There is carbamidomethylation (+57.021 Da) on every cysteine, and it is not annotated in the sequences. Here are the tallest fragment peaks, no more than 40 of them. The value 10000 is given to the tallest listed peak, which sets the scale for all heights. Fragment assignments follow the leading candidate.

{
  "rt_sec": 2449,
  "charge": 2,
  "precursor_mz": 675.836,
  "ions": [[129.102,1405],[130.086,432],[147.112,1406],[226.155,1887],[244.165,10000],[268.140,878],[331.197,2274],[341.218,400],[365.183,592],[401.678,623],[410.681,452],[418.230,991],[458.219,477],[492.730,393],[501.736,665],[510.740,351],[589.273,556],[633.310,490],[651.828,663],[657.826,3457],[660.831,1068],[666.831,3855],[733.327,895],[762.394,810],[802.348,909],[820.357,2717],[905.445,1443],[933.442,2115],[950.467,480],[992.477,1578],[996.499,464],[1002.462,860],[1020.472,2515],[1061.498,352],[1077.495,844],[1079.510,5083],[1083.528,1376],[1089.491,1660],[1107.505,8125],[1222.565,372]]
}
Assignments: y1 (147.11), y2 (244.17), y3 (331.20), y4 (418.23), y8 (762.39), b6 (589.27), b8 (733.33), b9 (820.36), b10 (933.44), b11 (1020.47), b12 (1107.51), y1-18 (129.10), y1-17 (130.09), y2-18 (226.16), b9-18 (802.35), b11-18 (1002.46), b12-18 (1089.49), a10 (905.45), a11 (992.48), a12 (1079.51), precursor-18^2+ (666.83)
Putative peptide: M[+15.9949]PSGSISGSLSSPK
Match probability: 0.80
Other candidates: PM[+15.9949]SGSISGSLSSPK (prob. 0.05)
Two adjacent residues could be the other way round.
Observed mass: 1349.657 Da

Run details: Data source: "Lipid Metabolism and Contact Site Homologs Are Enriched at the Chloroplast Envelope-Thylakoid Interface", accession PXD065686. Derived from Lathyrus oleraceus. Recorded for this sample: material: chloroplast membrane fraction; extract: sucrose gradient membrane fraction, in-gel tryptic digest. Protease for the digest: trypsin. Spectra were acquired on Orbitrap Eclipse.